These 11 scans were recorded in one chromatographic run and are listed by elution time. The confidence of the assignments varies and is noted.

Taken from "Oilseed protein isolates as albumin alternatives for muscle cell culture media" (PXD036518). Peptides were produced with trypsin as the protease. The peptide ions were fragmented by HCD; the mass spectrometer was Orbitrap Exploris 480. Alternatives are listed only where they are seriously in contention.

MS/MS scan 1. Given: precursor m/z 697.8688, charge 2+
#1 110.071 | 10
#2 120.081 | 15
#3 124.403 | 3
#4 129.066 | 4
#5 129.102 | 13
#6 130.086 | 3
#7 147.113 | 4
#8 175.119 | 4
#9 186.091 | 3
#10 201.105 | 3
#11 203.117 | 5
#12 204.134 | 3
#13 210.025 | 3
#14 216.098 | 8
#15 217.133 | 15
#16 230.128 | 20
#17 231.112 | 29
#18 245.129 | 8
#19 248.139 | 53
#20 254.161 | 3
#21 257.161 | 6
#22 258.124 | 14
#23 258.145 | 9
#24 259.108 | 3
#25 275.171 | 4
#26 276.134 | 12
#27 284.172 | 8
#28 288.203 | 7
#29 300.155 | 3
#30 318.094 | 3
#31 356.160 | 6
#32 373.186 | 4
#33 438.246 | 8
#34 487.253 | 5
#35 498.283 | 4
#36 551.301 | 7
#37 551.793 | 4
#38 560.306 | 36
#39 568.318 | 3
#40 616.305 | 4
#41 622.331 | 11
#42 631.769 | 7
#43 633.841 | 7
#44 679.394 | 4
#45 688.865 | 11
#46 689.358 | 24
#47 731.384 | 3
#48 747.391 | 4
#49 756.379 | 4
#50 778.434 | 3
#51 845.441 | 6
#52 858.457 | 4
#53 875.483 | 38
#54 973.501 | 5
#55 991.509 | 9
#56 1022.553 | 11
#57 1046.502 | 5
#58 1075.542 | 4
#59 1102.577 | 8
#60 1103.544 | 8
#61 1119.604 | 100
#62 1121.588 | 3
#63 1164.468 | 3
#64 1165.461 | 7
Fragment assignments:
- 147.113: y1 +K
- 275.171: y2 +Q
- 622.331: y5 +PP[Oxidation]H
- 778.434: y6 +R
- 875.483: y7 +P
- 438.246: y7++
- 1022.553: y8 +F
- 1119.604: y9 +P
- 560.306: y9++
- 633.841: y10++ +F
- 276.134: b2 +QF
- 373.186: b3 +P
- 129.102: y1-H2O
- 130.086: y1-NH3
- 257.161: y2-H2O
- 258.145: y2-NH3
- 858.457: y7-NH3
- 258.124: b2-H2O
- 259.108: b2-NH3
- 356.160: b3-NH3
- 756.379: b6-NH3
- 1103.544: b9-NH3
- 616.305: b10-NH3++
- 248.139: a2
- 688.865: p-H2O++
- 689.358: p-NH3++
- 217.133: internal FP-CO
- 245.129: internal FP
- 254.161: internal PR
- 498.283: internal PFPR
- 110.071: imm H
- 120.081: imm F
Peptide: QFPFPRPP[Oxidation]HQK (confidence 0.25) / QFPFPRP[Oxidation]PHQK (confidence 0.25) / QFPFPRPPH[Oxidation]QK (confidence 0.20) / other (confidence 0.30)
Neutral mass: 1393.723 Da

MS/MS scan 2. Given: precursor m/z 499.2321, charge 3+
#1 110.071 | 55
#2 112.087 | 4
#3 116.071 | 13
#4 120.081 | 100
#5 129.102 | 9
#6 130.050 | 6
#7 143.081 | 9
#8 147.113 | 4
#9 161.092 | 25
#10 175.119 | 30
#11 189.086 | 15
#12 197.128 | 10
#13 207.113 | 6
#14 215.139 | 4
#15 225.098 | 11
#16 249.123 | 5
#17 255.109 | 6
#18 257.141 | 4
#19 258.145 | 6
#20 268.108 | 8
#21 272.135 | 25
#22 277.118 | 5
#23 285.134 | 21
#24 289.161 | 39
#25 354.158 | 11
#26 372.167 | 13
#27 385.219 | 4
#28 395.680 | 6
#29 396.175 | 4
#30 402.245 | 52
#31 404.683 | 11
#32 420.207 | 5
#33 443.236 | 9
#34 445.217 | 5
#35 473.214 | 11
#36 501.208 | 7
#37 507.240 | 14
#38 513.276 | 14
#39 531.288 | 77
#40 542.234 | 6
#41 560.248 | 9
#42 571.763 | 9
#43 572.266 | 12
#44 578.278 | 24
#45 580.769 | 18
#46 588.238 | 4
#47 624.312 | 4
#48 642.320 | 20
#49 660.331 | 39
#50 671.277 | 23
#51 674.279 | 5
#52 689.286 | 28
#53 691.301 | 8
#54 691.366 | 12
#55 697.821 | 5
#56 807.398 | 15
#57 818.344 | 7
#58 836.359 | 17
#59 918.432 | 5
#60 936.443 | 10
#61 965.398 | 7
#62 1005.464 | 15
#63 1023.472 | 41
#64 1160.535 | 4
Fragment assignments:
- 175.119: y1 +R
- 289.161: y2 +N
- 402.245: y3 +I
- 531.288: y4 +E
- 660.331: y5 +E
- 807.398: y6 +F
- 936.443: y7 +E
- 1023.472: y8 +S
- 1160.535: y9 +H
- 580.769: y9++
- 697.821: y11++ +SF
- 189.086: b2 +TS
- 473.214: b4 +FH
- 560.248: b5 +S
- 689.286: b6 +E
- 836.359: b7 +F
- 965.398: b8 +E
- 272.135: y2-NH3
- 385.219: y3-NH3
- 513.276: y4-H2O
- 257.141: y4-H2O++
- 642.320: y5-H2O
- 918.432: y7-H2O
- 1005.464: y8-H2O
- 571.763: y9-H2O++
- 542.234: b5-H2O
- 671.277: b6-H2O
- 818.344: b7-H2O
- 161.092: a2
- 445.217: a4
- 225.098: internal HS
- 249.123: internal EF-CO
- 277.118: internal EF
- 285.134: internal FH
- 354.158: internal SFH-H2O
- 372.167: internal SFH
- 501.208: internal FHSE
- 110.071: imm H
- 112.087: imm R-NH3
- 120.081: imm F
- 572.266: y9-H2O++ isotope
Peptide: TSFHSEFEEINR (confidence 0.99)
Intensity explained: 82%; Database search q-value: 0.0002; Neutral mass: 1494.674 Da; Order not fixed by the main ion series: none

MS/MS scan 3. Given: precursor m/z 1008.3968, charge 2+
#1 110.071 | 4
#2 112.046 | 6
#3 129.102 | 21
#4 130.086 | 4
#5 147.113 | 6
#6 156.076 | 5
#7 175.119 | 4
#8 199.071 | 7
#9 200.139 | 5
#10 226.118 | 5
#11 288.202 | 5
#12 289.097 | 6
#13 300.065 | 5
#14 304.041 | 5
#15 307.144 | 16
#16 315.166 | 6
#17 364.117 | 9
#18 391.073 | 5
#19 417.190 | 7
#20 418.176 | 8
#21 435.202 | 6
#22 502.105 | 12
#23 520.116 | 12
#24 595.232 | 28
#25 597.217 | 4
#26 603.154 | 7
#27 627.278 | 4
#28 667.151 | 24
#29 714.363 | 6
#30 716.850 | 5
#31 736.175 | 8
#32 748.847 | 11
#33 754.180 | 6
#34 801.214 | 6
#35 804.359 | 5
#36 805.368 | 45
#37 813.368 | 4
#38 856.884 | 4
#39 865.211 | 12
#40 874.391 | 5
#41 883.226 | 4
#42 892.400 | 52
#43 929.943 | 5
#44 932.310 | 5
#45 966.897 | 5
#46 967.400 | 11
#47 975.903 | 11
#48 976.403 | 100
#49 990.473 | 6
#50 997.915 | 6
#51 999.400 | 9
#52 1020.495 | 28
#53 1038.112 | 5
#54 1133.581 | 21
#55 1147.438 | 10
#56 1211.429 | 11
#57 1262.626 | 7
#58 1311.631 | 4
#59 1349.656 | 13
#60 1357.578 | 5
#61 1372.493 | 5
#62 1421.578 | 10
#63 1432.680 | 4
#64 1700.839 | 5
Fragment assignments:
- 147.113: y1 +K
- 307.144: y2 +C[Carbamidomethyl]
- 435.202: y3 +Q
- 595.232: y4 +C[Carbamidomethyl]
- 805.368: y6 +PI
- 892.400: y7 +S
- 1020.495: y8 +K
- 1133.581: y9 +L
- 1262.626: y10 +E
- 1349.656: y11 +S
- 748.847: y12++ +M[Oxidation]
- 813.368: y13++ +E
- 856.884: y14++ +S
- 304.041: b2 +C[Pyro-carbamidomethyl]C[Carbamidomethyl]
- 391.073: b3 +S
- 520.116: b4 +E
- 667.151: b5 +M[Oxidation]
- 754.180: b6 +S
- 883.226: b7 +E
- 1211.429: b10 +LKS
- 1421.578: b12 +PI
- 129.102: y1-H2O
- 130.086: y1-NH3
- 417.190: y3-H2O
- 418.176: y3-NH3
- 874.391: y7-H2O
- 716.850: y12-CH4SO++
- 804.359: y13-H2O++
- 502.105: b4-H2O
- 603.154: b5-CH4SO
- 736.175: b6-H2O
- 865.211: b7-H2O
- 932.310: b8-CH4SO
- 1147.438: b10-CH4SO
- 597.217: b10-H2O++
- 1357.578: b12-CH4SO
- 976.403: p-CH4SO++
- 999.400: p-H2O++
- 289.097: internal C[Carbamidomethyl]Q
- 364.117: internal SEM[Oxidation]
Peptide: C[Pyro-carbamidomethyl]C[Carbamidomethyl]SEM[Oxidation]SELKSPIC[Carbamidomethyl]QC[Carbamidomethyl]K (confidence 0.90)
Intensity explained: 81%; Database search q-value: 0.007; Neutral mass: 2014.779 Da; Order not fixed by the main ion series: C1-C2, P11-I12

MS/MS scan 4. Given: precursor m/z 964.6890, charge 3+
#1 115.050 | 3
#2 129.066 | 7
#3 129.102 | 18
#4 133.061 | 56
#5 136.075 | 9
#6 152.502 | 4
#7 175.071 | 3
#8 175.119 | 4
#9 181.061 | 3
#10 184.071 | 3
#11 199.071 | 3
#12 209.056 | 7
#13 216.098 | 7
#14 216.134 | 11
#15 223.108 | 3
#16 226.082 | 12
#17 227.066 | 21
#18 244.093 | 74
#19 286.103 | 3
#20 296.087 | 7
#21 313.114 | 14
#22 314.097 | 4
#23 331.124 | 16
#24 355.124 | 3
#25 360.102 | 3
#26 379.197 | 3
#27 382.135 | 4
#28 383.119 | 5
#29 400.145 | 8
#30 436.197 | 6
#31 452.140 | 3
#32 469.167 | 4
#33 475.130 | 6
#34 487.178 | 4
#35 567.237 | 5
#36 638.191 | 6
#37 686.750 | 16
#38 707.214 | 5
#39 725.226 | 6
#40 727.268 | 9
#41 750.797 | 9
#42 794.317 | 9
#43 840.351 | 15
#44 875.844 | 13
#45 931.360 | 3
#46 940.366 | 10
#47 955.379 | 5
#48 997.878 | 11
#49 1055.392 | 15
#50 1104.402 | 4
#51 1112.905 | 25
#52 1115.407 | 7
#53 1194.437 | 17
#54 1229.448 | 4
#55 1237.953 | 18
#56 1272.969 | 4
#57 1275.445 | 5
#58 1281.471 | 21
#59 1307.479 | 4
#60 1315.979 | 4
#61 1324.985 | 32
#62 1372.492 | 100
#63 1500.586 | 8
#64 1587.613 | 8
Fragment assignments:
- 175.119: y1 +R
- 436.197: y3 +C[Carbamidomethyl]T
- 567.237: y4 +M
- 727.268: y5 +C[Carbamidomethyl]
- 840.351: y6 +L
- 955.379: y7 +D
- 1115.407: y8 +C[Carbamidomethyl]
- 1275.445: y9 +C[Carbamidomethyl]
- 1372.492: y10 +P
- 686.750: y10++
- 1500.586: y11 +K
- 750.797: y11++
- 1587.613: y12 +S
- 794.317: y12++
- 875.844: y13++ +Y
- 940.366: y14++ +E
- 997.878: y15++ +D
- 1055.392: y16++ +D
- 1112.905: y17++ +D
- 1194.437: y18++ +Y
- 1237.953: y19++ +S
- 1281.471: y20++ +S
- 1324.985: y21++ +S
- 244.093: b2 +DQ
- 331.124: b3 +S
- 931.360: y14-H2O++
- 1104.402: y17-NH3++
- 1229.448: y19-NH3++
- 1315.979: y21-H2O++
- 226.082: b2-H2O
- 227.066: b2-NH3
- 313.114: b3-H2O
- 314.097: b3-NH3
- 400.145: b4-H2O
- 487.178: b5-H2O
- 216.098: a2
- 175.071: internal SS
- 216.134: internal SK
- 360.102: internal DDE
- 379.197: internal YSK
- 475.130: internal DDDE
- 136.075: imm Y
Peptide: DQSSSYDDDEYSKPC[Carbamidomethyl]C[Carbamidomethyl]DLC[Carbamidomethyl]MC[Carbamidomethyl]TR (confidence 0.99)
Intensity explained: 78%; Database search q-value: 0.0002; Neutral mass: 2891.045 Da; Order not fixed by the main ion series: D1-Q2, C21-T22

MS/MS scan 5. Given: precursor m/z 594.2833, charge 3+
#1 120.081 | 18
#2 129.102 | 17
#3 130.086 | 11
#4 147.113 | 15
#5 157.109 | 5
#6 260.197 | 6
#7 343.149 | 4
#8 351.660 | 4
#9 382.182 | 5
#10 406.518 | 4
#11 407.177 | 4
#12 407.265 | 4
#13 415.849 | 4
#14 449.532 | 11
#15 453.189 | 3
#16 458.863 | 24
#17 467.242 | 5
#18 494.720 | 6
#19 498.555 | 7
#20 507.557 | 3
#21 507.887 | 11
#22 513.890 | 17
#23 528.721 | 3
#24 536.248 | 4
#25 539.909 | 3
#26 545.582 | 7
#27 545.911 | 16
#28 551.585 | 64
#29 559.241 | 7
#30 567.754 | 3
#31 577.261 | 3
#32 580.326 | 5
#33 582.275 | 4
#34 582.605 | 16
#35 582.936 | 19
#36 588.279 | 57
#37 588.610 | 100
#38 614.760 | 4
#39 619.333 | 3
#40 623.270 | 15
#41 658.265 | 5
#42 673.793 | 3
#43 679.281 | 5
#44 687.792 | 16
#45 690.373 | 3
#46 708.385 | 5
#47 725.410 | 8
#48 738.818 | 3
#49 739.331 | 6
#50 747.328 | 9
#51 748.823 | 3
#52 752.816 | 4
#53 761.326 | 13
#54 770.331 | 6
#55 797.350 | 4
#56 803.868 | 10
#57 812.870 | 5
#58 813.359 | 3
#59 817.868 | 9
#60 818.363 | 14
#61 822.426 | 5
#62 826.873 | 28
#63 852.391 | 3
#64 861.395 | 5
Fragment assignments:
- 147.113: y1 +K
- 260.197: y2 +L
- 407.265: y3 +F
- 739.331: y12++
- 812.870: y13++ +F
- 467.242: b3 +RFY
- 580.326: b4 +L
- 708.385: b6 +AG
- 822.426: b7 +N
- 559.241: b9++ +QE[Cation:K]
- 623.270: b10++ +Q
- 687.792: b11++ +E
- 761.326: b12++ +F
- 817.868: b13++ +L
- 129.102: y1-H2O
- 130.086: y1-NH3
- 813.359: y6-H2O
- 407.177: y6-H2O++
- 528.721: y8-NH3++
- 803.868: y13-H2O++
- 690.373: b6-H2O
- 614.760: b10-NH3++
- 679.281: b11-NH3++
- 752.816: b12-NH3++
- 588.279: p-H2O+++
- 588.610: p-NH3+++
- 120.081: imm F
- 818.363: b13++ isotope
Peptide: RFYLAGNQEQEFLK and a potassium ion in place of a proton (+37.956 Da), position not fixed by the fragments (confidence 0.90)
Neutral mass: 1779.828 Da

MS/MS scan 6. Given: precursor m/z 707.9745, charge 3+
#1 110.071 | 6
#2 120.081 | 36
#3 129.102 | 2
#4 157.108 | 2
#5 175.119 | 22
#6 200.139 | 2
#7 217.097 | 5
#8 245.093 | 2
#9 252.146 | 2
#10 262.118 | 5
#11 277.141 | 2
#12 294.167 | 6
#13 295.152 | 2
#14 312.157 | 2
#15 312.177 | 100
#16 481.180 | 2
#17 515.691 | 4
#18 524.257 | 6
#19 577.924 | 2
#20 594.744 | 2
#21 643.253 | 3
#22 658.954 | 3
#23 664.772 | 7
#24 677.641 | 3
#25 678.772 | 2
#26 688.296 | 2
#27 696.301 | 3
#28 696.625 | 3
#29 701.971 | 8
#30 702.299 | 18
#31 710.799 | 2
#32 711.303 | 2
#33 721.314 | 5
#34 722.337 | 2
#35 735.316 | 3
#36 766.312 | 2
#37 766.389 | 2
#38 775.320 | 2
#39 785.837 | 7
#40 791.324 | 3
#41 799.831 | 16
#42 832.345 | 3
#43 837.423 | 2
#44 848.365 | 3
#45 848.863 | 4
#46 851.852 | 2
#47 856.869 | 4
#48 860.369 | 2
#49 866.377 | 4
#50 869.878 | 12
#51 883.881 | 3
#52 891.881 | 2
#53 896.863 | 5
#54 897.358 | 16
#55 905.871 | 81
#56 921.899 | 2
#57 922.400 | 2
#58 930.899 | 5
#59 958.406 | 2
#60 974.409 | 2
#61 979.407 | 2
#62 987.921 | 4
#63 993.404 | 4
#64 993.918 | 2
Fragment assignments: no assignments
Peptide: unassigned
Neutral mass: 2120.902 Da

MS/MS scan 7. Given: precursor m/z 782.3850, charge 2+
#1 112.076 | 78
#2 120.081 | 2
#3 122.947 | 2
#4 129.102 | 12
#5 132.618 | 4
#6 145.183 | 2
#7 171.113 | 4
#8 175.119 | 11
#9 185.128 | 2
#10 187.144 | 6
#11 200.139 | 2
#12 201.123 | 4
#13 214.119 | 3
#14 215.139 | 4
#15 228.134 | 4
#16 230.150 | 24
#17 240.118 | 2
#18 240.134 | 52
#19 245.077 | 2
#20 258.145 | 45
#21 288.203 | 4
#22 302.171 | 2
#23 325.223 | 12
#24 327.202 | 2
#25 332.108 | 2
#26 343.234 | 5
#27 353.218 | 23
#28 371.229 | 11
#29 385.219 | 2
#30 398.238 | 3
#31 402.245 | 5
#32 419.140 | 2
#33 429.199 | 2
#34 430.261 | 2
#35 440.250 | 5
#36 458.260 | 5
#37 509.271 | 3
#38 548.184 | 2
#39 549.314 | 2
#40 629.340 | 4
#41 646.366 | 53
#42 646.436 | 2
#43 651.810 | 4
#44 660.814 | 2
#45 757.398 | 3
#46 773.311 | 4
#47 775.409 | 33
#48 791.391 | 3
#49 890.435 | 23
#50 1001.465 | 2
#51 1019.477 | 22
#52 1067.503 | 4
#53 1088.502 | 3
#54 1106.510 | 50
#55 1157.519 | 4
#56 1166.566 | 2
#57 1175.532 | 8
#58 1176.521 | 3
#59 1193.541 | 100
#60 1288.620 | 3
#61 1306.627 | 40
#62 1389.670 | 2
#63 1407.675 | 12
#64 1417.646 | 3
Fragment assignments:
- 175.119: y1 +R
- 288.203: y2 +L
- 402.245: y3 +N
- 549.314: y4 +F
- 646.366: y5 +P
- 775.409: y6 +E
- 890.435: y7 +D
- 1019.477: y8 +E
- 1106.510: y9 +S
- 1193.541: y10 +S
- 1306.627: y11 +I
- 1407.675: y12 +T
- 258.145: b2 +K[Formyl]T
- 371.229: b3 +I
- 458.260: b4 +S
- 385.219: y3-NH3
- 629.340: y5-NH3
- 757.398: y6-H2O
- 1001.465: y8-H2O
- 1088.502: y9-H2O
- 1175.532: y10-H2O
- 1176.521: y10-NH3
- 1288.620: y11-H2O
- 240.134: b2-H2O
- 353.218: b3-H2O
- 440.250: b4-H2O
- 129.102: a1
- 230.150: a2
- 343.234: a3
- 187.144: internal TI-CO
- 200.139: internal NL-CO
- 201.123: internal IS
- 215.139: internal TI
- 228.134: internal NL
- 245.077: internal ED
- 302.171: internal TIS
- 332.108: internal SED
- 419.140: internal SSED
- 120.081: imm F
Peptide: K[Formyl]TISSEDEPFNLR (confidence 0.90)
Intensity explained: 80%; Neutral mass: 1562.755 Da; Order not fixed by the main ion series: none

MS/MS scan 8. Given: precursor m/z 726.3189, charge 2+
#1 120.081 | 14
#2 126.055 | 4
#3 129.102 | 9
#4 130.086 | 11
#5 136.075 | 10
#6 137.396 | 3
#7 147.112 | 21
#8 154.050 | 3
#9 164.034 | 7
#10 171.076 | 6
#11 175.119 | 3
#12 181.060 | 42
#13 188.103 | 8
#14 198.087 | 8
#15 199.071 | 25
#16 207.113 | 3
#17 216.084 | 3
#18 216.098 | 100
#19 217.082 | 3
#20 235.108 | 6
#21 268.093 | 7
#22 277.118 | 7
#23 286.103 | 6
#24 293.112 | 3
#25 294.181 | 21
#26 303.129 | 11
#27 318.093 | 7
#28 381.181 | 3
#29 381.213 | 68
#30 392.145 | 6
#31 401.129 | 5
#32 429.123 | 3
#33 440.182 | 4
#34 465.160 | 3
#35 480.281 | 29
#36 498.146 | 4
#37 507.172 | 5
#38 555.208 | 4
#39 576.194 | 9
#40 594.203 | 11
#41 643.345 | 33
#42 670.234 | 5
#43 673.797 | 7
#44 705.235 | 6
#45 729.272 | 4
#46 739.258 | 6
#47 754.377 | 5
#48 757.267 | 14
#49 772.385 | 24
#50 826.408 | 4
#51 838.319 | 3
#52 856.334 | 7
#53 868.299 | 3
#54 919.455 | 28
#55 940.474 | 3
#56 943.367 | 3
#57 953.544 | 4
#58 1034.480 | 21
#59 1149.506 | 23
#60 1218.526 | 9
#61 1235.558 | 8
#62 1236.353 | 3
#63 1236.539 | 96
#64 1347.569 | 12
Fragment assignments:
- 147.112: y1 +K
- 294.181: y2 +F
- 381.213: y3 +S
- 480.281: y4 +V
- 643.345: y5 +Y
- 772.385: y6 +E
- 919.455: y7 +F
- 1034.480: y8 +N[Deamidated]
- 1149.506: y9 +D
- 1236.539: y10 +S
- 216.098: b2 +SQ
- 303.129: b3 +S
- 129.102: y1-H2O
- 130.086: y1-NH3
- 754.377: y6-H2O
- 1218.526: y10-H2O
- 1347.569: y11-NH3
- 673.797: y11-H2O++
- 198.087: b2-H2O
- 199.071: b2-NH3
- 286.103: b3-NH3
- 401.129: b4-NH3
- 188.103: a2
- 207.113: internal SF-CO
- 235.108: internal SF
- 277.118: internal FE
- 293.112: internal EY
- 318.093: internal SDN[Deamidated]
- 392.145: internal N[Deamidated]FE
- 440.182: internal FEY
- 465.160: internal SDN[Deamidated]F
- 507.172: internal DN[Deamidated]FE
- 555.208: internal N[Deamidated]FEY
- 120.081: imm F
- 136.075: imm Y
Peptide: SQSDN[Deamidated]FEYVSFK (confidence 0.99)
Intensity explained: 78%; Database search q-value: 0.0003; Neutral mass: 1450.623 Da; Order not fixed by the main ion series: S1-Q2

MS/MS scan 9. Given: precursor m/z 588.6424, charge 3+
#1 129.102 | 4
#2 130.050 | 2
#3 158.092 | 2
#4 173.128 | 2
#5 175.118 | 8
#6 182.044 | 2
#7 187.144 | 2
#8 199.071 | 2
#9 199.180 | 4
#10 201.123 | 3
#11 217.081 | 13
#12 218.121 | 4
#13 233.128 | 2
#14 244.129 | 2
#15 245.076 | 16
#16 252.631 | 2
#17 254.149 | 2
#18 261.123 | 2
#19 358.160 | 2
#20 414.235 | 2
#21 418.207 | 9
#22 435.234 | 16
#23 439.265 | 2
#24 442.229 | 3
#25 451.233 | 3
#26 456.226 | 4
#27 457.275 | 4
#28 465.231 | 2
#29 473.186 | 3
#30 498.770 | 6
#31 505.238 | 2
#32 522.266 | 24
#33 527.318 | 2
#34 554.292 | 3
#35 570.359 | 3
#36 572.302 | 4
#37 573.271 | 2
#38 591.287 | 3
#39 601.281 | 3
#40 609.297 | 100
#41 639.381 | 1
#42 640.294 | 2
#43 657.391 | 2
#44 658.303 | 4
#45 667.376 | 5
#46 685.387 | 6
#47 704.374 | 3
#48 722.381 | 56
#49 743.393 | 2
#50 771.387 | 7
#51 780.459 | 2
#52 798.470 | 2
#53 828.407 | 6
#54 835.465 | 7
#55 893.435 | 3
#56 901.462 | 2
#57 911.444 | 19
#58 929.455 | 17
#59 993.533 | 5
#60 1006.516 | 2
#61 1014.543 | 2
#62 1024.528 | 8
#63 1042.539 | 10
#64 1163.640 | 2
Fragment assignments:
- 175.118: y1 +R
- 435.234: y3 +PY
- 218.121: y3++
- 522.266: y4 +S
- 609.297: y5 +S
- 722.381: y6 +I
- 835.465: y7 +I
- 993.533: y9 +GT
- 1163.640: y11 +GI
- 245.076: b2 +N[Deamidated]E
- 358.160: b3 +L
- 473.186: b4 +D
- 601.281: b5 +K
- 658.303: b6 +G
- 771.387: b7 +I
- 828.407: b8 +G
- 929.455: b9 +T
- 465.231: b9++
- 1042.539: b10 +I
- 158.092: y1-NH3
- 418.207: y3-NH3
- 505.238: y4-NH3
- 252.631: y4-H2O++
- 591.287: y5-H2O
- 704.374: y6-H2O
- 640.294: b6-H2O
- 911.444: b9-H2O
- 456.226: b9-H2O++
- 1024.528: b10-H2O
- 217.081: a2
- 743.393: a7
- 901.462: a9
- 1014.543: a10
- 173.128: internal IS-CO
- 201.123: internal IS
- 233.128: internal PY-CO
- 244.129: internal DK
- 261.123: internal PY
- 414.235: internal LDKG
Peptide: N[Deamidated]ELDKGIGTIISSPYR (confidence 0.99)
Intensity explained: 84%; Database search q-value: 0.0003; Neutral mass: 1762.905 Da; Order not fixed by the main ion series: N1-E2, P14-Y15

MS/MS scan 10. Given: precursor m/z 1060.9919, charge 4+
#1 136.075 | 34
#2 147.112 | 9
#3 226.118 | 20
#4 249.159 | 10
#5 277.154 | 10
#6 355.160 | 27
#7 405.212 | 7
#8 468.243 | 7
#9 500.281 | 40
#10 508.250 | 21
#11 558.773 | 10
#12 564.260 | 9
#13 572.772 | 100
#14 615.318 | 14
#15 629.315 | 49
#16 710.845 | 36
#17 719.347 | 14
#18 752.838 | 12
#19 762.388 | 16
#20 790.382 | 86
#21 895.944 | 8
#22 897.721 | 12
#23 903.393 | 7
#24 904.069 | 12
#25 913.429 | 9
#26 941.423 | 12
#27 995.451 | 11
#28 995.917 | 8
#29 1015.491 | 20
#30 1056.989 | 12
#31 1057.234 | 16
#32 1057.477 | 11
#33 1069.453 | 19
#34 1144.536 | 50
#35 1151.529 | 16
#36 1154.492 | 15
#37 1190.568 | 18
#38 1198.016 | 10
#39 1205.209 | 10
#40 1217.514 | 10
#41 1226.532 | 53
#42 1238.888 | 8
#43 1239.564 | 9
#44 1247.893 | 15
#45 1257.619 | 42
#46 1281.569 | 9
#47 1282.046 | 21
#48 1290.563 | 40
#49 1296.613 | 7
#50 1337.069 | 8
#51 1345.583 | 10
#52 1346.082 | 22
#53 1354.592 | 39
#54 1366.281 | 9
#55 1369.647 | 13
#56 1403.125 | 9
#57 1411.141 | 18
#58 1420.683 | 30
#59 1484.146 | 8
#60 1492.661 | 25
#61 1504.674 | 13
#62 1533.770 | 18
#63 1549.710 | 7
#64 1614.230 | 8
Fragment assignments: no assignments
Peptide: not identified
Neutral mass: 4239.938 Da

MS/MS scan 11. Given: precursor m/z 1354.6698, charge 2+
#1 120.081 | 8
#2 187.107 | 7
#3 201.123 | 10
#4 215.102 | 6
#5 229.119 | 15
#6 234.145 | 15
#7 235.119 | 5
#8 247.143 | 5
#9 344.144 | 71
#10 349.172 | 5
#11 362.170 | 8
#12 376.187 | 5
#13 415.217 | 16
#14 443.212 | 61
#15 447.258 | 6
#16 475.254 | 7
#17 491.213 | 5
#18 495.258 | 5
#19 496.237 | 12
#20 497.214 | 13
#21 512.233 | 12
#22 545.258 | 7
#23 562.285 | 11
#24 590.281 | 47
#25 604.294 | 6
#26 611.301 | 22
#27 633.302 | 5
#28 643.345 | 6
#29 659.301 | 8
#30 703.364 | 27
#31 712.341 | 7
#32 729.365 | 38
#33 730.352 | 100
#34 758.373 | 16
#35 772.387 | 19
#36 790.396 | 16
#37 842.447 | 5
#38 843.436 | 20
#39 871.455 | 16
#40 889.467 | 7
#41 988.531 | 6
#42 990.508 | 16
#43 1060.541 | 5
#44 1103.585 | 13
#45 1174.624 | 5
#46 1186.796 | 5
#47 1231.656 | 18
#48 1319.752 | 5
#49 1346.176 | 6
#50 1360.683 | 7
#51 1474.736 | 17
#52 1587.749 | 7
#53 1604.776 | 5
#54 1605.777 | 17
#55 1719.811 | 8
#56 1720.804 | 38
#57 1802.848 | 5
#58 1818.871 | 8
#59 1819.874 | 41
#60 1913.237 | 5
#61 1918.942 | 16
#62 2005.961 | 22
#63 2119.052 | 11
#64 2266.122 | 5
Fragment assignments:
- 234.145: y2 +SK
- 349.172: y3 +N[Deamidated]
- 496.237: y4 +F
- 633.302: y5 +H
- 730.352: y6 +P
- 843.436: y7 +L
- 990.508: y8 +F
- 1103.585: y9 +L
- 1174.624: y10 +A
- 1231.656: y11 +G
- 1360.683: y12 +E
- 1474.736: y13 +N
- 1720.804: y15 +DM
- 1819.874: y16 +V
- 1918.942: y17 +V
- 2005.961: y18 +S
- 2119.052: y19 +L
- 2266.122: y20 +F
- 229.119: b2 +DL
- 344.144: b3 +D
- 443.212: b4 +V
- 590.281: b5 +F
- 703.364: b6 +L
- 790.396: b7 +S
- 889.467: b8 +V
- 988.531: b9 +V
- 712.341: y6-H2O
- 729.365: y13-NH3++
- 1802.848: y16-NH3
- 772.387: b7-H2O
- 871.455: b8-H2O
- 1587.749: b15-H2O
- 201.123: a2
- 415.217: a4
- 562.285: a5
- 1346.176: p-NH3++
- 187.107: internal SV
- 215.102: internal DV
- 235.119: internal PH
- 247.143: internal VF
- 362.170: internal DVF
- 447.258: internal VFLS
- 475.254: internal LDVF
- 497.214: internal PHFN[Deamidated]
- 120.081: imm F
Peptide: DLDVFLSVVDMNEGALFLPHFN[Deamidated]SK (confidence 0.99)
Intensity explained: 84%; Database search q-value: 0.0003; Neutral mass: 2707.325 Da; Order not fixed by the main ion series: D1-L2, D10-M11, S23-K24